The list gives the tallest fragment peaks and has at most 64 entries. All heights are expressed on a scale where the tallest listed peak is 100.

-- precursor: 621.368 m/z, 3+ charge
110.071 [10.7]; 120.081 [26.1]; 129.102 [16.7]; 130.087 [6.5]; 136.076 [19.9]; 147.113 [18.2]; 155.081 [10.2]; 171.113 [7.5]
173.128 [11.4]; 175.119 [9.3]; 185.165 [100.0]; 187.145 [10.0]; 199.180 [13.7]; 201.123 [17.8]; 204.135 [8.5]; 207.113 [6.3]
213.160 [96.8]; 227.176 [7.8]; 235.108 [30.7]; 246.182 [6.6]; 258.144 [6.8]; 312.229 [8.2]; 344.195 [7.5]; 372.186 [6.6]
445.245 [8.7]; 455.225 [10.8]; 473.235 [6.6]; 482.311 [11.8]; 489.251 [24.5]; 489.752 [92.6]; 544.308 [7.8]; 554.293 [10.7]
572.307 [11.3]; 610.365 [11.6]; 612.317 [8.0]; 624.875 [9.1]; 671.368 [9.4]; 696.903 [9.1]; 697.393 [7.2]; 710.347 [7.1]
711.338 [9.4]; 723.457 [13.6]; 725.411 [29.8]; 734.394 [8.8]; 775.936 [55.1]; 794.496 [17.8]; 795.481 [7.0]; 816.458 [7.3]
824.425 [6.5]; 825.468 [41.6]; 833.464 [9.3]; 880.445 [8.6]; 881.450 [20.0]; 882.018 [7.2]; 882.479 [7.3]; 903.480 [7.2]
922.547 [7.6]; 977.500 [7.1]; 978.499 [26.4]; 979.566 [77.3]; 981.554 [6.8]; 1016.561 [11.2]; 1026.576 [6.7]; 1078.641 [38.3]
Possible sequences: {"VLVTGGSGLVGQAIQHVVK": "almost certain"}
PTMs: none | Formula: C83H144N24O24 | Calculated mass: 1861.0785 Da | Intensity explained: 57% | Bonds covered: 17 of 18 | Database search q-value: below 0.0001 | Precursor neutral mass: 1861.082 Da
Peaks accounted for:
y1: 147.11
y2: 246.18
y3++: 173.13
y4: 482.31
y5: 610.37
y6: 723.46
y7: 794.50
y8: 922.55
y9: 979.57
y10: 1078.64
y12++: 624.88
y14++: 696.90
y15++: 725.41
y16++: 775.94
y17++: 825.47
y18++: 882.02
b2: 213.16
b3: 312.23
b8: 671.37
y1-H2O: 129.10
y1-NH3: 130.09
y17-H2O++: 816.46
a2: 185.17
int GL: 171.11
int VT: 201.12
int VTG: 258.14
immonium H: 110.07

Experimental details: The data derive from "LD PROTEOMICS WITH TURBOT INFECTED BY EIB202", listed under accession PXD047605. The analysed material came from Scophthalmus maximus. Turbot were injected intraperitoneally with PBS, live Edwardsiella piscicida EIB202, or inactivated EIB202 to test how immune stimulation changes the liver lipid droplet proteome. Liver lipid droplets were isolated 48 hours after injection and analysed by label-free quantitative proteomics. Sample conditions: material: liver lipid droplets; time: 48 hours post-injection; treatment: PBS injection (control). The proteins had been digested by trypsin. Spectra were acquired by HCD fragmentation; the instrument was Q Exactive HF.